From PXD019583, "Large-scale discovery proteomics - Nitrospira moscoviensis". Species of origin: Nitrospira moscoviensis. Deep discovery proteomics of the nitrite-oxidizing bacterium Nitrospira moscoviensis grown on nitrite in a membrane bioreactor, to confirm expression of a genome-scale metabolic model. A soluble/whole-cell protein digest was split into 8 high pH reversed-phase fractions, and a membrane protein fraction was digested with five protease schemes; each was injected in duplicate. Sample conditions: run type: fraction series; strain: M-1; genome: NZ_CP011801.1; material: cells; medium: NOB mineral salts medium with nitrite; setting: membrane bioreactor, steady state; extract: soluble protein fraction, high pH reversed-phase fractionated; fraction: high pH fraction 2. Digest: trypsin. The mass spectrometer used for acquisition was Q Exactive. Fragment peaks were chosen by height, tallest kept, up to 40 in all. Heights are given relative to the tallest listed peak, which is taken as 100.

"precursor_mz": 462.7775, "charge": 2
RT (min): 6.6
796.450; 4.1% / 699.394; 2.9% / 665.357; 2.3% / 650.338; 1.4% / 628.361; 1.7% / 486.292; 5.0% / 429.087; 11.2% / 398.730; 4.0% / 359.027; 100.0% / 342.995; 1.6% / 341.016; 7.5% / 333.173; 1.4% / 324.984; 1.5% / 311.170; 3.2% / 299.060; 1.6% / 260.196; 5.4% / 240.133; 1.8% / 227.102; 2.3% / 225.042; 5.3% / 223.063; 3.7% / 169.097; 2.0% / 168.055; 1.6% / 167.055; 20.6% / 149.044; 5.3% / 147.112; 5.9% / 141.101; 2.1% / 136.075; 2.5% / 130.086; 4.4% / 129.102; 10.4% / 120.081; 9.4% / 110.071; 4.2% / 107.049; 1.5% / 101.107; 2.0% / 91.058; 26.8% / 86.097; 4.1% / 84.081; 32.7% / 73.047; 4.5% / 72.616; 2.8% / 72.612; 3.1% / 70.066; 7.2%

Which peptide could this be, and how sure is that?
KPAAAPELK
Reliability: almost certain, 99%

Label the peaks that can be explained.
147.112 y1; 260.196 y2; 486.292 y4; 628.361 y6; 699.394 y7; 796.450 y8; 398.730 y8^2+; 665.357 b7; 129.102 y1-18; 130.086 y1-17; 101.107 a1; 70.066 P immonium; 84.081 K-17 immonium; 86.097 L/I immonium